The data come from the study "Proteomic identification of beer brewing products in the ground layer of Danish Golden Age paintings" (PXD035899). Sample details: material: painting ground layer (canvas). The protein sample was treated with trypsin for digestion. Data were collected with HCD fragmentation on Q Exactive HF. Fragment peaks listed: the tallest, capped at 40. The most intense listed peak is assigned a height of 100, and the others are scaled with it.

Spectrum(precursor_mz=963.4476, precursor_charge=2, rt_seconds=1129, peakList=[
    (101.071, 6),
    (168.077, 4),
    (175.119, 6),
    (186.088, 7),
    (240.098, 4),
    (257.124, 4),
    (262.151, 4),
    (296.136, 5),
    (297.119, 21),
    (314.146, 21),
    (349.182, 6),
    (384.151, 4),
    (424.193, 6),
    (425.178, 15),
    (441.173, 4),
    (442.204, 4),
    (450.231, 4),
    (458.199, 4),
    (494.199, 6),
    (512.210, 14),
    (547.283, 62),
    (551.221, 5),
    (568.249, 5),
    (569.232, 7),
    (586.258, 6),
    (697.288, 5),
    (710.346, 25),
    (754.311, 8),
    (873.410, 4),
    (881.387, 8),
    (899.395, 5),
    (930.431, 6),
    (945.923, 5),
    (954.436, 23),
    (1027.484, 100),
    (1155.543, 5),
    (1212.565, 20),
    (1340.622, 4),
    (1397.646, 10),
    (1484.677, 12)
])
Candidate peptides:
1. QGQQSGQGQPGYYPTSSR | 0.99
PTMs: none | Calculated monoisotopic mass: 1924.8664 Da | Precursor error: +7.4 ppm | Bonds covered: 16 of 17 | Observed mass: 1924.881 Da | Order not shown by the fragments: Q1-G2
Identified fragments:
  175.119 y1
  262.151 y2
  349.182 y3
  450.231 y4
  547.283 y5
  710.346 y6
  873.410 y7
  930.431 y8
  1027.484 y9
  1155.543 y10
  1212.565 y11
  1340.622 y12
  1397.646 y13
  1484.677 y14
  186.088 b2
  314.146 b3
  442.204 b4
  586.258 b6
  899.395 b9
  168.077 b2-H2O
  296.136 b3-H2O
  297.119 b3-NH3
  424.193 b4-H2O
  425.178 b4-NH3
  512.210 b5-NH3
  568.249 b6-H2O
  569.232 b6-NH3
  697.288 b7-NH3
  754.311 b8-NH3
  881.387 b9-H2O
  101.071 a1
  954.436 precursor-H2O^2
  257.124 int(QQ)